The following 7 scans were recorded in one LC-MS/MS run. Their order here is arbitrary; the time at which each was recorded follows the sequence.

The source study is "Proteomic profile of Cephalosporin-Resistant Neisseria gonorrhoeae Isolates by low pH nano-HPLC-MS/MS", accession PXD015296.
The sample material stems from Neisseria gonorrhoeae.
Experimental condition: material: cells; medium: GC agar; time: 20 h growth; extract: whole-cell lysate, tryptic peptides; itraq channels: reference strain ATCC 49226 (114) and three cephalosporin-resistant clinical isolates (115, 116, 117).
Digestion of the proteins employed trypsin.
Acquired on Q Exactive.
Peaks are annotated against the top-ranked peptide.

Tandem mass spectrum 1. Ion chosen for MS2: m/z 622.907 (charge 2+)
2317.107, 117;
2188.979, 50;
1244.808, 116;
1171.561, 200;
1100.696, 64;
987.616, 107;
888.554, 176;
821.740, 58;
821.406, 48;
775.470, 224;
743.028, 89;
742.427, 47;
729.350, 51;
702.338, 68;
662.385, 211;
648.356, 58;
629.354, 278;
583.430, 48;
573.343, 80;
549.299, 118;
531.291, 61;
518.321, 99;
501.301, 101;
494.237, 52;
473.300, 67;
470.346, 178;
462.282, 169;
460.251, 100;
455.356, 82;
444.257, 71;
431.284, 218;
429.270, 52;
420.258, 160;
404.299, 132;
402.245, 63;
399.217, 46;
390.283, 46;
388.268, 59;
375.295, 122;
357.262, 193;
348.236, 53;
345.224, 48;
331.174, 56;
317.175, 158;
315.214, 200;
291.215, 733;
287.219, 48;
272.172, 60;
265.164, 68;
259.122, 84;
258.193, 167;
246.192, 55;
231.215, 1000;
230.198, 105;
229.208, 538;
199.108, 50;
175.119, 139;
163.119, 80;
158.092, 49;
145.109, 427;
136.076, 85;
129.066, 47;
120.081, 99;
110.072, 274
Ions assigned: 291.215 y1; 420.258 y2; 549.299 y3; 662.385 y4; 775.470 y5; 888.554 y6; 987.616 y7; 258.193 b1; 357.262 b2; 470.346 b3; 583.430 b4; 402.245 y2-H2O; 531.291 y3-H2O; 230.198 a1; 1244.808 precursor; 145.109 intact tag
Best match: [iTRAQ4plex]-LVILLEEK[iTRAQ4plex]
Probability: 0.99
Alternative assignments: none in contention
Retention time: 74.7 min

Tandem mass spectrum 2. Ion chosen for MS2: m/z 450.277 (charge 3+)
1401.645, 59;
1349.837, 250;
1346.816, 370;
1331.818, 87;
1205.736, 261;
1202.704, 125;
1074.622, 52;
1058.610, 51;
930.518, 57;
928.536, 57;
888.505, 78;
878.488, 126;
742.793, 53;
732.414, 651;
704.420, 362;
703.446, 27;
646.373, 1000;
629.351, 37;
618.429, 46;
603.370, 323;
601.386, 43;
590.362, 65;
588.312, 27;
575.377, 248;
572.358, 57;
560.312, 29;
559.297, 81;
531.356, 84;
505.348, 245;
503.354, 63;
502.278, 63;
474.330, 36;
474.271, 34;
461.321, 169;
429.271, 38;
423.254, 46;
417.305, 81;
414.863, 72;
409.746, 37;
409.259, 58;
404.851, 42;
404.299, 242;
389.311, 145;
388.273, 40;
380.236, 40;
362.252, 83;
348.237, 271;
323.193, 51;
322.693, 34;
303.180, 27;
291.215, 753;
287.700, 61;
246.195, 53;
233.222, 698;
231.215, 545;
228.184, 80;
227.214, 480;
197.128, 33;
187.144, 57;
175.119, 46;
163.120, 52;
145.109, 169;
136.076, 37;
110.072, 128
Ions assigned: 291.215 y1; 348.237 y2; 461.321 y3; 590.362 y4; 703.446 y5; 409.746 y6 2+; 417.305 b1; 531.356 b2; 646.373 b3; 380.236 b4 2+; 888.505 b5; 1058.610 b7; 572.358 y4-H2O; 629.351 b3-NH3; 389.311 a1; 503.354 a2; 145.109 intact tag
Best match: [iTRAQ4plex]-K[iTRAQ4plex]NDLELGK[iTRAQ4plex]
Probability: 0.99
Alternative assignments: none in contention
Retention time: 30.9 min

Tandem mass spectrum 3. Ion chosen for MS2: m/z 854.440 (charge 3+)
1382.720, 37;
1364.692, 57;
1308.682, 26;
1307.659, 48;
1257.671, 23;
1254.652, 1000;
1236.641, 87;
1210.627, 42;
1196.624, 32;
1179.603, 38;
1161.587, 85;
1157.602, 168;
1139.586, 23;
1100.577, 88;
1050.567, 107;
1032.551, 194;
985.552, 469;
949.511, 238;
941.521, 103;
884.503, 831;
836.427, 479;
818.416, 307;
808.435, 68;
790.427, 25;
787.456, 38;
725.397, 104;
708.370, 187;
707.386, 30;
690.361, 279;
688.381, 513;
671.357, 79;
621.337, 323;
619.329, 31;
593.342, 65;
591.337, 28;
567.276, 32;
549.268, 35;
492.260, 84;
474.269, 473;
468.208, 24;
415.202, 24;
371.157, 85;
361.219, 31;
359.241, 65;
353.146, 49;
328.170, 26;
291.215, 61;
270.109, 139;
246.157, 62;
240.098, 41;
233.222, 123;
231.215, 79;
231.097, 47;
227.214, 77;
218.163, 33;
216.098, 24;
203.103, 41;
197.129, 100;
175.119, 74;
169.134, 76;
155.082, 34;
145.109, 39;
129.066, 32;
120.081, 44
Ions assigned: 175.119 y1; 361.219 y3; 492.260 y4; 688.381 y6; 787.456 y7; 884.503 y8; 985.552 y9; 1100.577 y10; 1157.602 y11; 1254.652 y12; 1382.720 y13; 246.157 b1; 359.241 b2; 474.269 b3; 621.337 b4; 708.370 b5; 836.427 b6; 949.511 b7; 1050.567 b8; 1179.603 b9; 1307.659 b10; 671.357 y6-NH3; 1139.586 y11-H2O; 1236.641 y12-H2O; 1364.692 y13-H2O; 690.361 b5-H2O; 818.416 b6-H2O; 1032.551 b8-H2O; 1161.587 b9-H2O; 218.163 a1; 593.342 a4; 808.435 a6; 155.082 PG internal; 169.134 PV-CO internal; 197.129 PV internal; 203.103 TE-CO internal; 216.098 SQ internal; 231.097 TE internal; 270.109 PGD internal; 328.170 PVM internal; 371.157 PGDT internal; 415.202 PVMS internal; 468.208 PGDTP internal; 567.276 PGDTPV internal; 120.081 immonium F; 145.109 intact tag
Best match: [iTRAQ4plex]-TIDFSQLTEQPGDTPVPVMSVR
Probability: 0.99
Alternative assignments: none in contention
Retention time: 86.8 min

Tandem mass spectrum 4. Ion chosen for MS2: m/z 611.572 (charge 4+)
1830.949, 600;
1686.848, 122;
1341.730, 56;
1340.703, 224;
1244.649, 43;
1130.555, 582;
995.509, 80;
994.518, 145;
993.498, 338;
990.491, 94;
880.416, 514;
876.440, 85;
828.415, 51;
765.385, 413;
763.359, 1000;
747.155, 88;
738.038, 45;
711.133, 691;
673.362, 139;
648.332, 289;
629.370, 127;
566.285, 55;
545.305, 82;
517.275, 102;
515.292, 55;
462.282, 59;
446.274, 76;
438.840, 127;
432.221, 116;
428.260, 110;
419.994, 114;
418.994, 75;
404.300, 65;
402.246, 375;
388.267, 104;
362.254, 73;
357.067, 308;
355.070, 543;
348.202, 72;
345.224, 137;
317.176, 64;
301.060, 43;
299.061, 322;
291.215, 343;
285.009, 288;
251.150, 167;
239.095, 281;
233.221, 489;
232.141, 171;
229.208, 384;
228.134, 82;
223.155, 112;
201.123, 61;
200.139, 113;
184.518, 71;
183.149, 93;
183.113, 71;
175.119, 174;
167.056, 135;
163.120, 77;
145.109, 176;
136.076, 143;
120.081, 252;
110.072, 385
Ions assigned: 175.119 y1; 402.246 y3; 517.275 y4; 765.385 y6; 880.416 y7; 993.498 y8; 1130.555 y9; 1340.703 y11; 738.038 y19 3+; 232.141 b1; 345.224 b2; 446.274 b3; 648.332 b5; 763.359 b6; 876.440 b7; 990.491 b8; 428.260 b3-H2O; 515.292 b4-H2O; 200.139 IN-CO internal; 223.155 IH-CO internal; 228.134 IN internal; 251.150 IH internal; 348.202 PIH internal; 110.072 immonium H; 120.081 immonium F; 145.109 intact tag
Best match: [iTRAQ4plex]-SLTSDDINLPIHLDTFDLNR
Probability: 0.99
Alternative assignments: none in contention
Retention time: 90.7 min

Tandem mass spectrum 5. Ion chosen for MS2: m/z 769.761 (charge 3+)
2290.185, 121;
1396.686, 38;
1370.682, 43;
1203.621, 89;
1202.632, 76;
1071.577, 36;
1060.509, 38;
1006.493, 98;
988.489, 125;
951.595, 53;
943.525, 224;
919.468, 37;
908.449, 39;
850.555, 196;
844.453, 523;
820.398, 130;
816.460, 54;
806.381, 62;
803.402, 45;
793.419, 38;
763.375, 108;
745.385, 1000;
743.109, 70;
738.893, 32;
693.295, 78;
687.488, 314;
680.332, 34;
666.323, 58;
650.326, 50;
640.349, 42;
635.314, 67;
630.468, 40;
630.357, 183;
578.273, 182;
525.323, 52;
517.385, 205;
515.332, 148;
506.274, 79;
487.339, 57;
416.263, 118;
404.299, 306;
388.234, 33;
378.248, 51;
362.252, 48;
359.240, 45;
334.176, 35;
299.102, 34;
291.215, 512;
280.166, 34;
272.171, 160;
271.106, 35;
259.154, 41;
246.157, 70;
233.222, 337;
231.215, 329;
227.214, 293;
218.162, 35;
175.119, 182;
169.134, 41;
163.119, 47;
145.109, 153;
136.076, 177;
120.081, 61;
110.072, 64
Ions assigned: 291.215 y1; 404.299 y2; 517.385 y3; 630.468 y4; 687.488 y5; 850.555 y6; 951.595 y7; 246.157 b1; 359.240 b2; 416.263 b3; 515.332 b4; 630.357 b5; 745.385 b6; 844.453 b7; 943.525 b8; 1071.577 b9; 218.162 a1; 487.339 a4; 816.460 a7; 334.176 YGL internal; 136.076 immonium Y; 145.109 intact tag
Best match: [iTRAQ4plex]-TLGVDDVVQGNNTYGLLLK[iTRAQ4plex]
Probability: 0.90
Alternative assignments: none in contention
Probable second peptide in the scan: [iTRAQ4plex]-VFDEQGVSVPVTVLDMSANR, 3+, precursor 769.73. Ions: 175.119 y1; 506.274 b3; 578.273 y5; 635.314 b4; 693.295 y6; 763.375 b5; 806.381 y7; 820.398 b6; 919.468 b7; 1006.493 b8
Retention time: 83.5 min

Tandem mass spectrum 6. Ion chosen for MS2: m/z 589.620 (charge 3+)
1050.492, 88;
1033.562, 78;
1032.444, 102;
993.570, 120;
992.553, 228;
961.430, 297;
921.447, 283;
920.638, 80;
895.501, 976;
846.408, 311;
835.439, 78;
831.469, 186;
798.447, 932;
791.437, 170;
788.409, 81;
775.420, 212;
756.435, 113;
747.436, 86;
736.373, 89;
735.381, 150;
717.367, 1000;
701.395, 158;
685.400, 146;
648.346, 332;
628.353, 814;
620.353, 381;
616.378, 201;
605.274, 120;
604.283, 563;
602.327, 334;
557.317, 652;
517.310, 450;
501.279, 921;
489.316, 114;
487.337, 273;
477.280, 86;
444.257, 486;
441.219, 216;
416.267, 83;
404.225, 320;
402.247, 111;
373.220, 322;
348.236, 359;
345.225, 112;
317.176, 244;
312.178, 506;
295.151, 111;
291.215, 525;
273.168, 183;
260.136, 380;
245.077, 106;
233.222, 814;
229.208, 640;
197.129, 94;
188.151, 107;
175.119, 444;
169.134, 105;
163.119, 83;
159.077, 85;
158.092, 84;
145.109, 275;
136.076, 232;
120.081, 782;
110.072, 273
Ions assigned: 175.119 y1; 312.178 y2; 441.219 y3; 604.283 y4; 717.367 y5; 846.408 y6; 961.430 y7; 260.136 b1; 373.220 b2; 444.257 b3; 501.279 b4; 648.346 b5; 735.381 b6; 921.447 b8; 1050.492 b9; 158.092 y1-NH3; 295.151 y2-NH3; 788.409 b7-H2O; 345.225 a2; 416.267 a3; 620.353 a5; 159.077 SA internal; 245.077 DE internal; 110.072 immonium H; 120.081 immonium F; 136.076 immonium Y; 145.109 intact tag
Best match: [iTRAQ4plex]-DLAGFSADELYEHR
Probability: 0.99
Alternative assignments: none in contention
Retention time: 66.4 min

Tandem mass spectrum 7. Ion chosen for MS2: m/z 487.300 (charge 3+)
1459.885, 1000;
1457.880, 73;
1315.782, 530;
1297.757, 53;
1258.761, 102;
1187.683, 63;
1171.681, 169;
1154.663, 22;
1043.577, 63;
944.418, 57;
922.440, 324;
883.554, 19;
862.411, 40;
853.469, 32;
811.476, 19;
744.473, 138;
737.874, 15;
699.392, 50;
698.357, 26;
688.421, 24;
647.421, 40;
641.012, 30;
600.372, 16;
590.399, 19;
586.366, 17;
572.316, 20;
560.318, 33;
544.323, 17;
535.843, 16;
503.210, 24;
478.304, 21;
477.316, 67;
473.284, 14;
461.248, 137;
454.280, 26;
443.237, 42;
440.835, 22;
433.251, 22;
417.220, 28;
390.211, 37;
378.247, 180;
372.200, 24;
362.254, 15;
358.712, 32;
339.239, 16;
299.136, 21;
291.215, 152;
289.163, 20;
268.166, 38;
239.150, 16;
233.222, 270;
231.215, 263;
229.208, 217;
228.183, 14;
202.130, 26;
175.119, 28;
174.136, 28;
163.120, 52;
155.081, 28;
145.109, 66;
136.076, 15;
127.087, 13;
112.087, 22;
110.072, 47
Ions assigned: 291.215 y1; 378.247 y2; 477.316 y3; 590.399 y4; 647.421 y5; 744.473 y6; 535.843 y9 2+; 586.366 y10 2+; 1258.761 y11; 202.130 b1; 289.163 b2; 390.211 b3; 461.248 b4; 560.318 b5; 358.712 b6 2+; 883.554 y7-NH3; 372.200 b3-H2O; 443.237 b4-H2O; 699.392 b6-NH3; 853.469 b8-NH3; 174.136 a1; 433.251 a4; 1459.885 precursor; 268.166 PGL internal; 112.087 immonium R-NH3; 145.109 intact tag
Best match: [iTRAQ4plex]-GSTAVRPGLVSK[iTRAQ4plex]
Probability: 0.99
Alternative assignments: none in contention
Retention time: 28.9 min